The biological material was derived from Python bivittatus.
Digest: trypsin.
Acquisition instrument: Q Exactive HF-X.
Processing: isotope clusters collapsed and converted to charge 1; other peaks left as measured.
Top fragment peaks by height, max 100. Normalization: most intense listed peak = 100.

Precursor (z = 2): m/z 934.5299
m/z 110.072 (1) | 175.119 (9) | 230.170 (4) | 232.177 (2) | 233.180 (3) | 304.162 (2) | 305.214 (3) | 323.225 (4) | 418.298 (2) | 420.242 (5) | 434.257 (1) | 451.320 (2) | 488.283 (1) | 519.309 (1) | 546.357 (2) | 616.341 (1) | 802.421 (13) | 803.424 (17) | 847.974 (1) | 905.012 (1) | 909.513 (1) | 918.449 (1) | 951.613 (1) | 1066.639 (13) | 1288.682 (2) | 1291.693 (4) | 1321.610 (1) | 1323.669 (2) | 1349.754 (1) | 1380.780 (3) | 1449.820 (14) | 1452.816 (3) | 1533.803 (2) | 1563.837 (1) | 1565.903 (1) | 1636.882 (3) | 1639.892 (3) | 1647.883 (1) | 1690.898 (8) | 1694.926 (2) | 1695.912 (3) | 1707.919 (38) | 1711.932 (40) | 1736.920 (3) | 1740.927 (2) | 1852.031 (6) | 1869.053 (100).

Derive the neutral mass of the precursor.
In daltons, 1867.045, from (m/z − 1.00728) × 2.

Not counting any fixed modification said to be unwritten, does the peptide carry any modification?
Yes, list a TMTpro tag on the N-terminus and a TMTpro tag on K3.

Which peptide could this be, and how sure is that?
#1 (+304.21)-DVK(+304.21)DWQALER (confidence 99%)

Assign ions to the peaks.
175.119 y1 | 304.162 y2 | 488.283 y4 | 616.341 y5 | 802.421 y6 | 1349.754 y8 | 420.242 b1 | 519.309 b2 | 951.613 b3 | 1066.639 b4 | 1380.780 b6 | 305.214 whole tag

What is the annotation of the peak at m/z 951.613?
Peak at m/z 951.613, assigned b3: the first 3 residues (DVK), charge 1+.

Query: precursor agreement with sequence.
The calculated m/z is 934.5297, so the error is +0.2 ppm.

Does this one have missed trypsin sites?
Total missed: 1 (after K3).